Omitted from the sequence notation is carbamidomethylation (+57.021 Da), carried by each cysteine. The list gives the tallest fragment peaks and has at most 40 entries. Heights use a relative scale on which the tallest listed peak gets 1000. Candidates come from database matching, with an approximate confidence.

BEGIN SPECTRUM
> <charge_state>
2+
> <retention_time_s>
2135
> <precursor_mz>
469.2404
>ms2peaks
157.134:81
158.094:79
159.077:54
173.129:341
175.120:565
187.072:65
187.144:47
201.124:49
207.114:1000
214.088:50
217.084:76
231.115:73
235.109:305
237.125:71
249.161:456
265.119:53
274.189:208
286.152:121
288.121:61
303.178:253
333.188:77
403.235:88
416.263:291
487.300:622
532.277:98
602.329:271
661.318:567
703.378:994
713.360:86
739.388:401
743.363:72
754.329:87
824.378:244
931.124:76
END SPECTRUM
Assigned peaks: y1 at 175.120, y2 at 303.178, y3 at 416.263, y4 at 487.300, y5 at 602.329, y6 at 703.378, b2 at 235.109, y1-NH3 at 158.094, y2-NH3 at 286.152, a2 at 207.114, internal DA-CO at 159.077, internal DA at 187.072, internal TD at 217.084, internal YT-CO at 237.125, internal YT at 265.119, internal TDA at 288.121
Leading candidate: AYTDAIQR (secure)
Modifications: none; Elemental formula: C40H64N12O14; Monoisotopic mass: 936.4665 Da; Backbone bonds with an ion: 6 of 7; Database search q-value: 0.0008; Precursor neutral mass: 936.466 Da

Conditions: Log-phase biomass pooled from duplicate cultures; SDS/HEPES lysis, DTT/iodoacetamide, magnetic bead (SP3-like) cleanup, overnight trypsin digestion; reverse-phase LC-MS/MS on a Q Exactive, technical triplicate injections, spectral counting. Recorded for this sample: organism: Thalassiosira pseudonana; strain: CCMP1335; material: whole cells; treatment: cobalt added (no zinc); time: log phase; medium: EDTA-buffered trace metal seawater medium. Enzyme: trypsin. Note that the instrument was Q Exactive.